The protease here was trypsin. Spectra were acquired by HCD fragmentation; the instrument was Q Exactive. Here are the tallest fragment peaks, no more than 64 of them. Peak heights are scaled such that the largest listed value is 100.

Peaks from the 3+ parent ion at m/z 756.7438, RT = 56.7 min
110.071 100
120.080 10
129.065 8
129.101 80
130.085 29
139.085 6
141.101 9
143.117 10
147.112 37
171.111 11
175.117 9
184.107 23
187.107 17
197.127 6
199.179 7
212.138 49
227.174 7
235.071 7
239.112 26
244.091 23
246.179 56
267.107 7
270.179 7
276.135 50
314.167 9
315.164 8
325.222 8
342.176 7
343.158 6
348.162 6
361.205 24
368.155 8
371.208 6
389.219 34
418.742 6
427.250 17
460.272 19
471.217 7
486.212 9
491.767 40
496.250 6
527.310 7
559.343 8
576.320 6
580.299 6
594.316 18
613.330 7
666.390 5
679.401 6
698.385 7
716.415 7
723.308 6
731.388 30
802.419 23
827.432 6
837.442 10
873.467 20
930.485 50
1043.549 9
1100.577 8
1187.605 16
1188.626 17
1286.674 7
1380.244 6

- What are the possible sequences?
  M(+15.99)KIILTHEVSGLGAAGDVVDVK
Confidence: 99%
Alternative assignments: nothing close

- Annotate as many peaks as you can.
  m/z 147.112: y1
m/z 246.179: y2
m/z 361.205: y3
m/z 460.272: y4
m/z 559.343: y5
m/z 731.388: y7
m/z 802.419: y8
m/z 873.467: y9
m/z 930.485: y10
m/z 1043.549: y11
m/z 1100.577: y12
m/z 1187.605: y13
m/z 594.316: y13++
m/z 1286.674: y14
m/z 827.432: y17++
m/z 276.135: b2
m/z 389.219: b3
m/z 427.250: b7++
m/z 491.767: b8++
m/z 613.330: b11++
m/z 698.385: b13++
m/z 129.101: y1-H2O
m/z 130.085: y1-NH3
m/z 212.138: b2-CH4SO
m/z 325.222: b3-CH4SO
m/z 371.208: b3-H2O
m/z 418.742: b7-NH3++
m/z 576.320: b10-NH3++
m/z 129.065: internal GA
m/z 143.117: internal GL-CO
m/z 171.111: internal GL
m/z 187.107: internal VS
m/z 199.179: internal II-CO
m/z 227.174: internal II
m/z 239.112: internal TH
m/z 244.091: internal AGD
m/z 267.107: internal HE
m/z 314.167: internal DVV
m/z 315.164: internal SGLG
m/z 343.158: internal AGDV
m/z 368.155: internal THE
m/z 110.071: H immonium

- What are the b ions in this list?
  b2, b3, b7, b8, b11 and b13.

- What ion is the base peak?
  m/z 110.071: H immonium, the immonium ion of histidine.

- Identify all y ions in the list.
  y1, y2, y3, y4, y5, y7, y8, y9, y10, y11, y12, y13, y14 and y17.